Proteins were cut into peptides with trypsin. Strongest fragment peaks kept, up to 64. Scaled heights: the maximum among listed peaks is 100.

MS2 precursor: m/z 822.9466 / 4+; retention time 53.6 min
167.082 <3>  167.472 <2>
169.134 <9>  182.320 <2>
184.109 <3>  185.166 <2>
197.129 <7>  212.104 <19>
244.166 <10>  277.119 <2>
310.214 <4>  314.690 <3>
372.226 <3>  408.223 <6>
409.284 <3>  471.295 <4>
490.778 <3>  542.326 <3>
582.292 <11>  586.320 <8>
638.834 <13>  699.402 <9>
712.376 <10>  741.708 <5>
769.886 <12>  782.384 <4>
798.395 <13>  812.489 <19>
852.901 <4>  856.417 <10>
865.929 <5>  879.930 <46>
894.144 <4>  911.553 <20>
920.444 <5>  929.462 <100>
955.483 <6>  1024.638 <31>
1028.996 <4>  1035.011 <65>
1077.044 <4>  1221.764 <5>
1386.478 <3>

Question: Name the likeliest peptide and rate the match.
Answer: LRENDLDVHALFN(deam)GYVPNPVLVIIDVQPK - 98%

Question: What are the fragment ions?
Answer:
| m/z | ion |
|---|---|
| 929.462 | b16++ |
| 1035.011 | b18++ |
| 879.930 | b15++ |
| 1024.638 | y9+ |
| 911.553 | y8+ |
| 812.489 | y7+ |
| 212.104 | int. PN |
| 638.834 | b11++ |
| 798.395 | b14++ |
| 769.886 | b13++ |
| 582.292 | b10++ |
| 712.376 | b12++ |
| 244.166 | y2+ |
| 856.417 | b7+ |
| 699.402 | y6+ |
| 169.134 | int. VP-CO |
| 586.320 | y5+ |
| 197.129 | int. VP |
| 408.223 | int. VPNP |
| 955.483 | b8+ |
| 920.444 | b16-H2O++ |
| 310.214 | int. PVL |
| 471.295 | y4+ |
| 184.109 | int. PN-CO |
| 372.226 | y3+ |
| 409.284 | int. PVLV |

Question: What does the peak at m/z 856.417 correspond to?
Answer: You are looking at b7+ at m/z 856.417, which corresponds to the first 7 residues (LRENDLD), charge 1+.

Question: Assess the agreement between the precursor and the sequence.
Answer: The theoretical value, m/z 822.9461, yields a relative error of +0.6 ppm.

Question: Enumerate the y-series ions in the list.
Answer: y2, y3, y4, y5, y6, y7, y8 and y9.

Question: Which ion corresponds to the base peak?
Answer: m/z 929.462 is due to b16++, that is, the first 16 residues (LRENDLDVHALFNGYV), charge 2+.